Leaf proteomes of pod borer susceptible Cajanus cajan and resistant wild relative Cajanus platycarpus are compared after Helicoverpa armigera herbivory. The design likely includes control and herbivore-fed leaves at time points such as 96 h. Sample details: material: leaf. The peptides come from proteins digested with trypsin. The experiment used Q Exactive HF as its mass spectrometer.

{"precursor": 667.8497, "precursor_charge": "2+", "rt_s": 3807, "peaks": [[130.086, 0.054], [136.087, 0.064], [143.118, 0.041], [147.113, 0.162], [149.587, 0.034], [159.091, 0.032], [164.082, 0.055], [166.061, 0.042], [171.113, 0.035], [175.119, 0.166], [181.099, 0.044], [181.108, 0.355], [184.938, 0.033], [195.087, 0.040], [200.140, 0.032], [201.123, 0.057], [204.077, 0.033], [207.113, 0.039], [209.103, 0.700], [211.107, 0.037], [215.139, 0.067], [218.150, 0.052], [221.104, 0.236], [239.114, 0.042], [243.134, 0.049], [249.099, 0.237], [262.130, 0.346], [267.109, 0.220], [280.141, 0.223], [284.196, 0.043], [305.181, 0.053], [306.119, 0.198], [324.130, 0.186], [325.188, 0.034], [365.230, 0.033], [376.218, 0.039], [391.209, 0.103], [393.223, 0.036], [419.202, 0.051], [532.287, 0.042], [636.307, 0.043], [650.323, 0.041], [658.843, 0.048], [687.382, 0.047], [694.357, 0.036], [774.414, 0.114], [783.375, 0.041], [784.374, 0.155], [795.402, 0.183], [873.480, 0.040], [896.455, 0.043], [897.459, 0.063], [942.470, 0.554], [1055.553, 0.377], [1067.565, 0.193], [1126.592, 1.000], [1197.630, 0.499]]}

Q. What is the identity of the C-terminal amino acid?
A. Arginine, R.

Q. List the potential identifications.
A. HAALFTSTIMSR
Estimated confidence: secure, 99%

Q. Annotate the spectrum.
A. y1 at 175.119 | a2 at 181.108 | b2 at 209.103 | int TI at 215.139 | b3-H2O at 262.130 | b3 at 280.141 | a4 at 365.230 | b4 at 393.223 | prec-H2O++ at 658.843 | y6 at 694.357 | y7 at 795.402 | y8 at 942.470 | y9 at 1055.553 | y10 at 1126.592 | y11 at 1197.630
Probable second peptide in the scan: EHGLIFMEASAK (2+, m/z 666.83): y1 at 147.113 | y2 at 218.150 | b2 at 267.109 | y3 at 305.181 | b3 at 324.130 | y4 at 376.218 | y7 at 783.375 | y8 at 896.455